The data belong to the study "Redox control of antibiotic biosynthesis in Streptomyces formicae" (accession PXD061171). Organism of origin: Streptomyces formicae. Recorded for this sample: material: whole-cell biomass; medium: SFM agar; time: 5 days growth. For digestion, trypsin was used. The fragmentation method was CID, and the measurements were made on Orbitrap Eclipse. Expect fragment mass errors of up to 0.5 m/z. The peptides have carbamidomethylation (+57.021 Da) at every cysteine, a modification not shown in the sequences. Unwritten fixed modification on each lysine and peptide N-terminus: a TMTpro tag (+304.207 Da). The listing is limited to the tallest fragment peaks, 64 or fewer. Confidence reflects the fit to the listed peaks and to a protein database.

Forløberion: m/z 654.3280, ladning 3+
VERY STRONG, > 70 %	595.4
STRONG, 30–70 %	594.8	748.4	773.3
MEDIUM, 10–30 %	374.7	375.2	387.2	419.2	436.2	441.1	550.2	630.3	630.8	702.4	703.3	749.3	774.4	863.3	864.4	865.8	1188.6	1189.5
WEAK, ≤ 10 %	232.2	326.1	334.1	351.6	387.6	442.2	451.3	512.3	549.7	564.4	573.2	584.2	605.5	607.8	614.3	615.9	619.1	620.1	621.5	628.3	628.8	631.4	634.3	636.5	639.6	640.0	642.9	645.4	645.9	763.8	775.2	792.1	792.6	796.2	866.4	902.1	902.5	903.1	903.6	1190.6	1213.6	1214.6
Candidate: NPGEAPDLDPSQGFGR [99%]
Chemical formula: C78[13C]7H130N22[15N]2O29; Explained intensity: 54%; Cleavages seen: 11 of 15; Protein: ATP-dependent Clp protease ATP-binding subunit ClpA (KY5_6969c, A0A291QKD4); Position in protein: 87-102; Organism: Streptomyces formicae
Matched peaks:
y2	232.2
y4	436.2
y5	564.4
y6²⁺	326.1
y7	748.4
y7²⁺	374.7
y8	863.3
y11	1188.6
y11²⁺	594.8
y12²⁺	630.3
b1	419.2
b3	573.2
b4	702.4
b4²⁺	351.6
b5	773.3
b5²⁺	387.2
b8²⁺	550.2
b9	1213.6
b13²⁺	792.1
b14²⁺	865.8
y6-NH3	634.3
b4 iso1	703.3
y7 iso1	749.3
b5 iso1	774.4
y8 iso1	864.4